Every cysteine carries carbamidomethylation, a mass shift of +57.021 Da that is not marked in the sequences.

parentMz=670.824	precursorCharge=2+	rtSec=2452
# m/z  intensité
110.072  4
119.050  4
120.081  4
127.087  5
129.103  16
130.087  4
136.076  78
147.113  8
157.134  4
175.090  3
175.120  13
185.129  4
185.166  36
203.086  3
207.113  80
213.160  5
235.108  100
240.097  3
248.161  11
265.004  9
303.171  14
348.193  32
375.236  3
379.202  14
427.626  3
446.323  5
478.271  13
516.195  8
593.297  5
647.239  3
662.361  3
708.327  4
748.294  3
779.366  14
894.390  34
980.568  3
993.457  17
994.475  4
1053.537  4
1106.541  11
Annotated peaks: {"147.11": "y1 +K", "248.16": "y2 +T", "379.20": "y3 +M", "478.27": "y4 +V", "593.30": "y5 +D", "708.33": "y6 +D", "779.37": "y7 +A", "894.39": "y8 +D", "993.46": "y9 +V", "1106.54": "y10 +L", "235.11": "b2 +YA", "348.19": "b3 +L", "129.10": "y1-H2O", "130.09": "y1-NH3", "207.11": "a2", "157.13": "internal-AL-CO", "185.13": "internal-AL", "185.17": "internal-LV-CO", "213.16": "internal-LV", "136.08": "imm Y"}
Candidate sequences:
1) YALVDADDVMTK (very high)
PTMs: none | Molecular formula: C58H93N13O21S | Calculated monoisotopic mass: 1339.6330 Da | Explained intensity: 83% | Bonds covered: 10 of 11 | Organism: Homo sapiens | Observed mass: 1339.633 Da | Order not shown by the fragments: Y1-A2

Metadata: Species: Homo sapiens. How were the ions fragmented? By HCD.